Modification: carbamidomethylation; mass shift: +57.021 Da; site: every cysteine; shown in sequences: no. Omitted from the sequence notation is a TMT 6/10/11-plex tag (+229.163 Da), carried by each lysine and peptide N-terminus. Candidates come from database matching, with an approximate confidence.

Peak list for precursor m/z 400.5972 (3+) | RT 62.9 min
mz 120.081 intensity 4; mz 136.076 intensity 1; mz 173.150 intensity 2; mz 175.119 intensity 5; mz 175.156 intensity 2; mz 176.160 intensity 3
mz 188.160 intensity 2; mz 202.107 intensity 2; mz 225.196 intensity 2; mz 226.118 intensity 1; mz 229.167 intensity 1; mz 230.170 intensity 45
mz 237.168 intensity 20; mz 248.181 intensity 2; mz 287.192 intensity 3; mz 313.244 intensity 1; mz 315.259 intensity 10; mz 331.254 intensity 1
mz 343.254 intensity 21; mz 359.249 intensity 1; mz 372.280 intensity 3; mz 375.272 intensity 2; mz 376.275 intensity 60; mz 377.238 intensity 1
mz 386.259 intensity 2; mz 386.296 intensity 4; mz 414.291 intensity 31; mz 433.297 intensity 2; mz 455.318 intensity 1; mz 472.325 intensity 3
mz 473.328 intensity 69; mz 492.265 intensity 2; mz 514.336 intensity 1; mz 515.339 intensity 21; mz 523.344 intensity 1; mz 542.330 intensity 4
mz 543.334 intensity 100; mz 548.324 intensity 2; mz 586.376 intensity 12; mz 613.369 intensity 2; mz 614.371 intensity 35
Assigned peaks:
376.28  y1
473.33  y2
237.17  y2++
343.25  b1
414.29  b2
543.33  b3
614.37  b4
359.25  y1-NH3
455.32  y2-H2O
315.26  a1
386.30  a2
515.34  a3
586.38  a4
230.17  tag ion
Putative IDs:
* LAEALPK (99%)
Elemental formula: C50[13C]8H100N10[15N]2O14; Theoretical neutral mass: 1198.7691 Da; Precursor error: +0.6 ppm; Explained intensity: 88%; Bonds covered: 6 of 6; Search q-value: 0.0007; Protein: Transcription factor BTF3 (Btf3, Q64152); Taxon: Mus musculus; Residues whose order the peaks leave open: none

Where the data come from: This sample is of Mus musculus origin. Recorded for this sample: material: liver. Protein cleavage by trypsin. Measured on Q Exactive HF.